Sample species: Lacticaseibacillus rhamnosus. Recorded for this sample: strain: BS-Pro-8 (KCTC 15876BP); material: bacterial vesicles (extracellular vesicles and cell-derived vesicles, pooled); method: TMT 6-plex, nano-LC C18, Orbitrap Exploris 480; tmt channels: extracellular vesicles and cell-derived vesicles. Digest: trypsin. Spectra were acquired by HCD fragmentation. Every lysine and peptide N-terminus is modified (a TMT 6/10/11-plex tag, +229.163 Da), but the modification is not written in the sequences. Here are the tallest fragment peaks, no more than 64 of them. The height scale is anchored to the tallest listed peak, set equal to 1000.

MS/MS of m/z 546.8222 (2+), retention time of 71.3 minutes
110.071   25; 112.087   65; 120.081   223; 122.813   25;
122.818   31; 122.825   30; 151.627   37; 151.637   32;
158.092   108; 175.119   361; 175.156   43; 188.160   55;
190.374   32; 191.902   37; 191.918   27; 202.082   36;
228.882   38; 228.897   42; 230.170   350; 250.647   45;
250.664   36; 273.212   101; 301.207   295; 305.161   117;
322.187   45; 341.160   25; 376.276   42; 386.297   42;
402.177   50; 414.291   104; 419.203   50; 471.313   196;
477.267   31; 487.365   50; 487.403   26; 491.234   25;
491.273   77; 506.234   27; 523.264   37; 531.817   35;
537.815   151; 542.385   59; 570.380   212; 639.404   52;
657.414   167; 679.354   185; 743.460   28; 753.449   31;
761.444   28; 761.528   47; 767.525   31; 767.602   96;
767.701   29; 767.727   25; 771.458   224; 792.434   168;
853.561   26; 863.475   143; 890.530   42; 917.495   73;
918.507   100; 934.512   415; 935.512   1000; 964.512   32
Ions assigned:
175.119  y1 +R
322.187  y2 +F
523.264  y4 +SN
679.354  y6 +GV
792.434  y7 +I
301.207  b1 +A
414.291  b2 +I
471.313  b3 +G
570.380  b4 +V
657.414  b5 +S
771.458  b6 +N
158.092  y1-NH3
305.161  y2-NH3
419.203  y3-NH3
506.234  y4-NH3
639.404  b5-H2O
753.449  b6-H2O
273.212  a1
386.297  a2
542.385  a4
743.460  a6
537.815  prec-H2O²⁺
202.082  int. SN
112.087  immonium R-NH3
120.081  immonium F
230.170  intact tag
Best hit: AIGVSNFR
Match probability: 99%
Mods: only the fixed ones
Chemical formula: C46[13C]4H82N13[15N]O13
Calculated monoisotopic mass: 1091.6290 Da
Mass error: +0.7 ppm
Stretches of unproven order: none